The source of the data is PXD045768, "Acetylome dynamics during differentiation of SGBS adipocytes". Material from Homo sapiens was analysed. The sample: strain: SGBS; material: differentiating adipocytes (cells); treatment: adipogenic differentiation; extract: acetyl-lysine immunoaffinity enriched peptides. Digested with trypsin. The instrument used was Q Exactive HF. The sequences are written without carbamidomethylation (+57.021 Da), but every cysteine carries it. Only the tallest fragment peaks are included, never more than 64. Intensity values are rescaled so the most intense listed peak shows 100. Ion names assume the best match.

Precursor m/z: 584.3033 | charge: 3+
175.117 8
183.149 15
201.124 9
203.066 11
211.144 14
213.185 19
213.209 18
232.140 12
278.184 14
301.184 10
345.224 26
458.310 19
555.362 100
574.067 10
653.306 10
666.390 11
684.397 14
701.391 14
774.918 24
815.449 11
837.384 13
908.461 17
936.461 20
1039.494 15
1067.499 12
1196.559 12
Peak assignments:
  175.117 y1 +R
  232.140 y2 +G
  345.224 y3 +L
  458.310 y4 +I
  555.362 y5 +P
  278.184 y5 2+
  684.397 y6 +E
  815.449 y7 +M
  701.391 y12 2+
  774.918 y13 2+ +F
  203.066 b2 +DS
  653.306 b5 +FFR
  837.384 b7 +PS
  936.461 b8 +V
  1067.499 b9 +M
  1196.559 b10 +E
  666.390 y6-H2O
  908.461 a8
  183.149 internal PI-CO
  211.144 internal PI
Sequence: DSFFRPSVMEPILGR
Estimated probability: 99%
Elemental formula: C79H123N21O22S
Calculated monoisotopic mass: 1749.8872 Da
Precursor error: +0.5 ppm
Share of listed intensity explained: 82%
Bond coverage: 11 of 14
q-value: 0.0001
Species: Homo sapiens
Observed mass: 1749.888 Da
Peptide ends: one end was not made by the enzyme